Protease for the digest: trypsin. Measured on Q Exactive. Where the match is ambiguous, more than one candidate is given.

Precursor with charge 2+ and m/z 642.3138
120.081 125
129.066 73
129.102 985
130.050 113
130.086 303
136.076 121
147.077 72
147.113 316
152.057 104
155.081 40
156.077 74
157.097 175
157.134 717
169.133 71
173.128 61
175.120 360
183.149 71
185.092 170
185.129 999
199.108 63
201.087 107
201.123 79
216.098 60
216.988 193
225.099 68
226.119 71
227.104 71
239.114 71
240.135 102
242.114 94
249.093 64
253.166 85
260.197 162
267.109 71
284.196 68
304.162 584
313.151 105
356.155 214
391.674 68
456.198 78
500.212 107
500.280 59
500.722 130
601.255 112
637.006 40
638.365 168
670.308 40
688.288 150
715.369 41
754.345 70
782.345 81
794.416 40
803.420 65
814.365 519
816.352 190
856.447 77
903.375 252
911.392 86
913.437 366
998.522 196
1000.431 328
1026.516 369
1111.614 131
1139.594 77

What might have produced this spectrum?
AIVPSGASTGSHEA (confident)

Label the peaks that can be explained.
y3 +HEA 356.155
y5 +GS 500.212
y6 +T 601.255
y7 +S 688.288
y9 +GA 816.352
y10 +S 903.375
y11 +P 1000.431
y11++ 500.722
b2 +AI 185.129
b3 +V 284.196
y2-H2O 201.087
a2 157.134
SGA internal 216.098
PSG internal 242.114
PSGA internal 313.151

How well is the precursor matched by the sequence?
Referenced to the computed m/z of 642.3149, the error is -1.8 ppm.

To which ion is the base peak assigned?
The peak at m/z 185.129 is assigned to b2, which represents the first 2 residues (AI), charge 1+.